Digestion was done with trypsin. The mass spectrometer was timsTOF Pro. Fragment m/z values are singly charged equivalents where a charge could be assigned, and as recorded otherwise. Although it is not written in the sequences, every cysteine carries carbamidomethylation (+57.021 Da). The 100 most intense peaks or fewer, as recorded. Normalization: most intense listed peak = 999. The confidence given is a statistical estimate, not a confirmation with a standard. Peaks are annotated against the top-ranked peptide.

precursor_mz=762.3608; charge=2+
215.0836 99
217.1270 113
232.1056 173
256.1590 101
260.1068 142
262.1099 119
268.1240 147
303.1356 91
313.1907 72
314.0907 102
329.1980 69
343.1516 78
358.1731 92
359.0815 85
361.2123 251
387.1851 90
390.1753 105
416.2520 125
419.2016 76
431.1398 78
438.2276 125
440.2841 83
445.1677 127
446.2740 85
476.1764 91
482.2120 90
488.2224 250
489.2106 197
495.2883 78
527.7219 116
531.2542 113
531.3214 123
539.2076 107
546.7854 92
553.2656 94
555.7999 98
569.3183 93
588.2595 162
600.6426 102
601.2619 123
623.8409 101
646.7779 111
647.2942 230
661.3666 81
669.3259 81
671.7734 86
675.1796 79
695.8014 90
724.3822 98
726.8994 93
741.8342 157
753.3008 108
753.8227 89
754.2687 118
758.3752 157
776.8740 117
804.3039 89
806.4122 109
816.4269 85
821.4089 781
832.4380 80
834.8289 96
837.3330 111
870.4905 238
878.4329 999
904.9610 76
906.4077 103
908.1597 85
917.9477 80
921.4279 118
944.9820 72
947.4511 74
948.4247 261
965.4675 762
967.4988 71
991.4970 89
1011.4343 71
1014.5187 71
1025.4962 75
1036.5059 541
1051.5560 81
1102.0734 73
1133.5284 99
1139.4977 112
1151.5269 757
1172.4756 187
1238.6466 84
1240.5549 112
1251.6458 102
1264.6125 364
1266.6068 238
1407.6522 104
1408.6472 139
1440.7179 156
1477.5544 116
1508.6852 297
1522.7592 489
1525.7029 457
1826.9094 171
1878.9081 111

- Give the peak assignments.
  361.2123	y3 +SVR
821.4089	y7
878.4329	y8 +G
965.4675	y9 +S
1036.5059	y10 +A
1151.5269	y11 +N(deam)
1264.6125	y12 +I
260.1068	b2 +CV
488.2224	b4 +IN(deam)
947.4511	y9-H2O
948.4247	y9-NH3
1133.5284	y11-H2O
387.1851	int IN(deam)AS

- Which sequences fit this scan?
  #1 CVIN(deam)ASGPFTDSVR [confident]

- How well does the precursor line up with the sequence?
  The expected m/z is 762.3616, making the error -1.0 ppm.